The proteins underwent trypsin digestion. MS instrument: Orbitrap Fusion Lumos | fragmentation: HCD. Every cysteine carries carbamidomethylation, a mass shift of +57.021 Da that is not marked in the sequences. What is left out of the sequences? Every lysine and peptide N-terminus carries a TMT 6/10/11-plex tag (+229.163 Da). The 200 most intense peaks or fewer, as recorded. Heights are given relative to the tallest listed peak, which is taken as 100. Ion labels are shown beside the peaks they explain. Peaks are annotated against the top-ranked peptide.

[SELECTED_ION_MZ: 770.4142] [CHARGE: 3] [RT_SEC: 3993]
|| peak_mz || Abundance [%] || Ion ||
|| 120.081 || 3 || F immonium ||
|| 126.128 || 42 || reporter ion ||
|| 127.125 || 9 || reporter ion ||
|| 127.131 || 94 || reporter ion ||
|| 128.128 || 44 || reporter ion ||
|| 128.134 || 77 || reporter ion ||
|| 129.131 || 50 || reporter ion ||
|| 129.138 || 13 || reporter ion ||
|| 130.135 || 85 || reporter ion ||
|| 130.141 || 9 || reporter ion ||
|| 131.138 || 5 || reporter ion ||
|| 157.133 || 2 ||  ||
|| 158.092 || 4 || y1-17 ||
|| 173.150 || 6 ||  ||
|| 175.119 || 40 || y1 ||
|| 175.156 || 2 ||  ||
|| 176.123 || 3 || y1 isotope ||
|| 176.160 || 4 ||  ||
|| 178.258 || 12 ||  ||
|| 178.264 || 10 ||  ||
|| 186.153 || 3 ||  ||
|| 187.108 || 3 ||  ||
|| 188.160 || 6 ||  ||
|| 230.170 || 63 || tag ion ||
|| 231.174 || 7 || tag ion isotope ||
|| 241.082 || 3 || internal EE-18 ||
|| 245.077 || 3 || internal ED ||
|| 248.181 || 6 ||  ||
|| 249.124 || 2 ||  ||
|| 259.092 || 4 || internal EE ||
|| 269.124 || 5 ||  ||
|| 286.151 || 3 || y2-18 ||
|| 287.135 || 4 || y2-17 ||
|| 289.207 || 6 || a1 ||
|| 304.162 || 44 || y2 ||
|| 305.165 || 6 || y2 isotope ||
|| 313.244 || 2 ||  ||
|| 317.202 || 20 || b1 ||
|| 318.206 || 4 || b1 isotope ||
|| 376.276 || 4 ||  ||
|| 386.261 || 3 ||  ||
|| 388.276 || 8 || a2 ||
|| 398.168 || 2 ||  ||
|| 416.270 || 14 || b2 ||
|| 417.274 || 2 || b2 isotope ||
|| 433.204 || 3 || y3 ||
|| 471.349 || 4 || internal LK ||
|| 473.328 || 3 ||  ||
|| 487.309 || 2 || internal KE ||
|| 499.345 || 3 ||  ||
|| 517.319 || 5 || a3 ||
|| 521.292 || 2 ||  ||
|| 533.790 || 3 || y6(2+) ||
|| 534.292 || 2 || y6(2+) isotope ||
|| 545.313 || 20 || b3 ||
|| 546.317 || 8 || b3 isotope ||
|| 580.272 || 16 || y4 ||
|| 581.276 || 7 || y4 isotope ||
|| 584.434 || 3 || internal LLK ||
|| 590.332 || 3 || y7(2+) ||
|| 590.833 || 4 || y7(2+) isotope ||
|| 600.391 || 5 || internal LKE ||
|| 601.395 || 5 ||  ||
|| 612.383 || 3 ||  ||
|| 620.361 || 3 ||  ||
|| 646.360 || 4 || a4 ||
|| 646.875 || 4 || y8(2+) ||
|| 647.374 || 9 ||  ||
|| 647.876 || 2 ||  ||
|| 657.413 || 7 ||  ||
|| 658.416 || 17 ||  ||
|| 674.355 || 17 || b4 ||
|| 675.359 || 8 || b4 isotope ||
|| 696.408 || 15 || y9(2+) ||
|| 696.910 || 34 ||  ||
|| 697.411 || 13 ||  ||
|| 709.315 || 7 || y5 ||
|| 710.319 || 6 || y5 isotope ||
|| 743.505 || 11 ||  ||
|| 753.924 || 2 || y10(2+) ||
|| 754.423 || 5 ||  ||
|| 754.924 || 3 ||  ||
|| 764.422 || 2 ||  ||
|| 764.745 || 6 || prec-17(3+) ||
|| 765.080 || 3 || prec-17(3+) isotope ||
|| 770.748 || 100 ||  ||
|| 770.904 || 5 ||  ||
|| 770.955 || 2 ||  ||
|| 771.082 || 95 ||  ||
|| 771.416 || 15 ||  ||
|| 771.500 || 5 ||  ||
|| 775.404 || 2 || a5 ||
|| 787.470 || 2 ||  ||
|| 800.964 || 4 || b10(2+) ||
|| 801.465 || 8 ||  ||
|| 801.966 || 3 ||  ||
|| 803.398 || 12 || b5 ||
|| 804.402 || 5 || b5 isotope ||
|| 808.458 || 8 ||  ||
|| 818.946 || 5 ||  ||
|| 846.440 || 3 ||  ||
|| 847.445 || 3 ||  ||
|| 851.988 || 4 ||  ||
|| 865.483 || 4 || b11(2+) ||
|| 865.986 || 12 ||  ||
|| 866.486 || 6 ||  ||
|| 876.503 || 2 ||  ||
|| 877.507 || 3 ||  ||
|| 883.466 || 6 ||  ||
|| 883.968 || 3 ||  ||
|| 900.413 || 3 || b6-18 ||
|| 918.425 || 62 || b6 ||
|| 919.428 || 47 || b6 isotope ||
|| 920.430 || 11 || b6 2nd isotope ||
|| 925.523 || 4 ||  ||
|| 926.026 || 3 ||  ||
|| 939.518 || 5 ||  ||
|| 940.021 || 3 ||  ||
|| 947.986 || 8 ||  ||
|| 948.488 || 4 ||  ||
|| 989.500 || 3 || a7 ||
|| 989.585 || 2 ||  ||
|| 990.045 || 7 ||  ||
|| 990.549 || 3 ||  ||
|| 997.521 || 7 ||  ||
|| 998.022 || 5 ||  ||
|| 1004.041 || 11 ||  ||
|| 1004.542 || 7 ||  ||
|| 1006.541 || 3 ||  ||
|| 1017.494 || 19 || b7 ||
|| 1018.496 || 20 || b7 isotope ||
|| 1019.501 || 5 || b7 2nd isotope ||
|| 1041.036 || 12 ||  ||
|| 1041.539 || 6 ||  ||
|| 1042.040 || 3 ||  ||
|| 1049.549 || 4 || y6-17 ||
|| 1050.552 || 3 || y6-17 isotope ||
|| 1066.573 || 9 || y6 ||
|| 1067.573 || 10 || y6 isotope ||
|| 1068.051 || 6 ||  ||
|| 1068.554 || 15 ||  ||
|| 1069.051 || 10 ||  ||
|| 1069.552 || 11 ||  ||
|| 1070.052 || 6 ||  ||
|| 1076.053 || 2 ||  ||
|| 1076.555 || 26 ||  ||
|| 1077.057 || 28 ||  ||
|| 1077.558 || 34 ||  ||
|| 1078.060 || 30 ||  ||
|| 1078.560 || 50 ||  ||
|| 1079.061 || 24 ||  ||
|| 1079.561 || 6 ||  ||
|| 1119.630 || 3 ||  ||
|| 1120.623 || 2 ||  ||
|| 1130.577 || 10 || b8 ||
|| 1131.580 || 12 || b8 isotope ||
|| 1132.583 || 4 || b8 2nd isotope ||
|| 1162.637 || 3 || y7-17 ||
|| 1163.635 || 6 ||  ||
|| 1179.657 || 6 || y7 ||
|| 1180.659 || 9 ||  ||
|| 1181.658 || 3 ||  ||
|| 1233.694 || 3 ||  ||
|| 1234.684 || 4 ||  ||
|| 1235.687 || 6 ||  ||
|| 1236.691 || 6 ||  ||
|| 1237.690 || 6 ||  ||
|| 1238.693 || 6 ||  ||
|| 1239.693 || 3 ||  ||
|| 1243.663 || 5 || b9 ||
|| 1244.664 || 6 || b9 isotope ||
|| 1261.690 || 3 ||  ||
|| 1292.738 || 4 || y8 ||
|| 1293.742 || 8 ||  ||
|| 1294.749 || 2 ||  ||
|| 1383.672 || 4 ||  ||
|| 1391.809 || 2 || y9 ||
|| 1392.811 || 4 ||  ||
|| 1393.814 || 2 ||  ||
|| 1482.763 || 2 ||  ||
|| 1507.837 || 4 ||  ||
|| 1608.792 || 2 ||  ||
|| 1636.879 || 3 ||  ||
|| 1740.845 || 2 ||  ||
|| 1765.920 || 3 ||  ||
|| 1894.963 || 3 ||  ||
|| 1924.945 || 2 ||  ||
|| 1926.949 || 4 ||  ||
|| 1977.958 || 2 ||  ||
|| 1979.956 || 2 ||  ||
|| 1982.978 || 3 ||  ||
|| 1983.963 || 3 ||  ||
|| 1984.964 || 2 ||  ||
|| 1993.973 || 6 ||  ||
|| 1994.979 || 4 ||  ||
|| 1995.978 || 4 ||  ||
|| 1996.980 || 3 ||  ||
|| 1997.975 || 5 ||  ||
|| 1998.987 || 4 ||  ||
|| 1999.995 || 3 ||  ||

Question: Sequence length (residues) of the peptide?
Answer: 15 residues long.

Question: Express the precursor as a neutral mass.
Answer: A neutral mass of 2308.221 Da follows from (m/z − 1.00728) × 3.

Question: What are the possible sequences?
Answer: {"SVEEEDVLLKEFEER": "very strong, 99%"}

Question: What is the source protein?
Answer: U3 small nucleolar RNA-associated protein 14-like A (I79_004966, G3H3X5), residues 413 to 427; number of other genes with the same peptide: 2.